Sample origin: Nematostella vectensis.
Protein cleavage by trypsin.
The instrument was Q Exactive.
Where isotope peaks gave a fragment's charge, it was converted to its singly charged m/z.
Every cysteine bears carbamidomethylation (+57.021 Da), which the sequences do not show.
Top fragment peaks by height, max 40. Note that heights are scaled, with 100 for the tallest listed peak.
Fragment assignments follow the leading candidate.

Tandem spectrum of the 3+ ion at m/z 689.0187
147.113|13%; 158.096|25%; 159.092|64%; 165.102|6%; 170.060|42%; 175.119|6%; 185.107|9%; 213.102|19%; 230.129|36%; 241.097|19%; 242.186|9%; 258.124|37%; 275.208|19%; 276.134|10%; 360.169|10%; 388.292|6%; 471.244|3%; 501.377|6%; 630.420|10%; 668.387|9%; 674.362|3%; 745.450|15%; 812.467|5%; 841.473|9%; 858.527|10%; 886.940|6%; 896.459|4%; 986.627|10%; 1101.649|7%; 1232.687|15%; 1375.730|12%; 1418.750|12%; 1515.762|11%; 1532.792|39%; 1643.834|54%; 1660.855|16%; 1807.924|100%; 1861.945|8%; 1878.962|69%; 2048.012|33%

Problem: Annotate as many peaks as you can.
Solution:
y1 +K: 147.113
y2 +K: 275.208
y3 +L: 388.292
y4 +L: 501.377
y5 +E: 630.420
y6 +D: 745.450
y7 +I: 858.527
y8 +K: 986.627
y9 +D: 1101.649
y10 +M: 1232.687
y11²⁺ +D: 674.362
y12 +A: 1418.750
y13 +N: 1532.792
y14 +Q: 1660.855
y15 +F: 1807.924
y16 +A: 1878.962
b2 +WA: 258.124
y13-NH3: 1515.762
y14-NH3: 1643.834
y16-NH3: 1861.945
a2: 230.129
int(KI): 242.186
int(FQ): 276.134
int(IDEL): 471.244
W immonium: 159.092

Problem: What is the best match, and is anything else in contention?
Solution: WAFQNADMDKIDELLKK
Confidence: 0.99

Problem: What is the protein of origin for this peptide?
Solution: Myotrophin (NEMVEDRAFT_v1g241764, A7RZH7), residues 7 to 23.

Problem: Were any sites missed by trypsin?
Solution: Missed cleavages: 2; C-terminal to K10 and K16.

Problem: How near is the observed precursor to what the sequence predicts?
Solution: The mass error is -0.4 ppm, as the calculated m/z is 689.0189.